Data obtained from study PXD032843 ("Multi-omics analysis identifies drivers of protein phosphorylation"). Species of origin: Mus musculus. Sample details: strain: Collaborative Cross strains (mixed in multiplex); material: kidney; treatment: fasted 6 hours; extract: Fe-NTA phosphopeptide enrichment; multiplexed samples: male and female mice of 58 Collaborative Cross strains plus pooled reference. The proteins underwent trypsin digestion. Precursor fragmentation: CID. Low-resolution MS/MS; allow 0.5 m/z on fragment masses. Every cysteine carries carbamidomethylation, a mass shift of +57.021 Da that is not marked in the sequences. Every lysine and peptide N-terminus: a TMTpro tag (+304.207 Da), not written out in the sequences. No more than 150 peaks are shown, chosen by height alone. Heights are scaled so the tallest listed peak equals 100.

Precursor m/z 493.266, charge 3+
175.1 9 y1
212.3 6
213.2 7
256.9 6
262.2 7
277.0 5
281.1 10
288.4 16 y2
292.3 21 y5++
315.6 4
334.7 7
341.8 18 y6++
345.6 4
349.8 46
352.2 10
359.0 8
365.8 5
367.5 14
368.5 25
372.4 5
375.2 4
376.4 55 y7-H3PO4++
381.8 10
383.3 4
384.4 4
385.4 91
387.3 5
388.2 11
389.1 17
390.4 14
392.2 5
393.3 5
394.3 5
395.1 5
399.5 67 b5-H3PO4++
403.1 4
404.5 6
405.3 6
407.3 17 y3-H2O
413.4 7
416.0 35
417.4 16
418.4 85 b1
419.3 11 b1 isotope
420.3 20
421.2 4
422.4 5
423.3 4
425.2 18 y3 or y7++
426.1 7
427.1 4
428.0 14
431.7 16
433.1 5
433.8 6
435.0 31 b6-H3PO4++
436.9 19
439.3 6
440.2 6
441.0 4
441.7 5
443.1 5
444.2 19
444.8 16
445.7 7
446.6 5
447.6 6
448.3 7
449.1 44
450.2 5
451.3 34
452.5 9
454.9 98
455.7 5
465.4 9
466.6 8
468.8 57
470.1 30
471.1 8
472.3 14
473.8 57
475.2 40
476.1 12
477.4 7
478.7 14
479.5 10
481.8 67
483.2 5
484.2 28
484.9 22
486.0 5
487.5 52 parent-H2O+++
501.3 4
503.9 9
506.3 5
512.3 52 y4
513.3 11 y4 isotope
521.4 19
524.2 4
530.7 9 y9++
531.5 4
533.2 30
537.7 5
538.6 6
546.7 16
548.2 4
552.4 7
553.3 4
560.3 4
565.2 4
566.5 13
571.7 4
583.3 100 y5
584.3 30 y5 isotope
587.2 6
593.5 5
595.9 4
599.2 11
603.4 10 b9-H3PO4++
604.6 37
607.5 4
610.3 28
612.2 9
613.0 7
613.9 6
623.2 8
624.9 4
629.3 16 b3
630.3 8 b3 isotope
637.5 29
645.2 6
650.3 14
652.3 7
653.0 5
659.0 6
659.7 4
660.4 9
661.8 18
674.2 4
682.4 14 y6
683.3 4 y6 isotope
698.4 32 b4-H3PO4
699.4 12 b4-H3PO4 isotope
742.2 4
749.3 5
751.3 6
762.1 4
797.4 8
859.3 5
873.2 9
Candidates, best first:
1) LPNS(+79.97)VASHIR (99%)
Modified residues: phosphorylation on S4
Bond coverage: 7 of 9
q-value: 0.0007
Order taken from the database: P2-N3, S7-H8